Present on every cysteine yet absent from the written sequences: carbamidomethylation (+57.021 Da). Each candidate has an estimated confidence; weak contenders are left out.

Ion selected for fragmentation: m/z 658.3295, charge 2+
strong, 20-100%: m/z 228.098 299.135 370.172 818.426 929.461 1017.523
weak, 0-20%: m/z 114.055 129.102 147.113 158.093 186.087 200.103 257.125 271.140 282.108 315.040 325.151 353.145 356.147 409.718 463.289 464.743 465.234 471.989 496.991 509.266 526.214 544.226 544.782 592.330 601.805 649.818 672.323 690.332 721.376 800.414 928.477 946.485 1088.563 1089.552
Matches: {"[Acetyl]-ANAAQPEESTKK": "very strong"}
Modifications: acetylation on the N-terminus; Calculated monoisotopic mass: 1314.6416 Da; Error: +2.2 ppm; Bonds covered: 9 of 11; Protein's organism: Homo sapiens; Precursor neutral mass: 1314.644 Da; Order not shown by the fragments: S9-K11
Annotation: 114.06 is b1 | 129.10 is y1-H2O | 147.11 is y1 | 158.09 is internal NA-CO | 186.09 is internal NA | 200.10 is a2 | 228.10 is b2 | 257.13 is internal NAA | 271.14 is a3 | 282.11 is b3-NH3 | 299.14 is b3 | 353.15 is b4-NH3 | 356.15 is internal PEE | 370.17 is b4 | 409.72 is y7 2+ | 463.29 is y4 | 464.74 is y8-H2O 2+ | 465.23 is y8-NH3 2+ | 509.27 is y9 2+ | 544.23 is internal PEEST | 544.78 is y10 2+ | 592.33 is y5 | 601.81 is y11 2+ | 649.82 is p-NH3 2+ | 672.32 is internal PEESTK | 721.38 is y6 | 800.41 is y7-H2O | 818.43 is y7 | 928.48 is y8-H2O | 929.46 is y8-NH3 | 946.49 is y8 | 1017.52 is y9 | 1088.56 is y10

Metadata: Taxonomy: Homo sapiens. Dissociation method: HCD.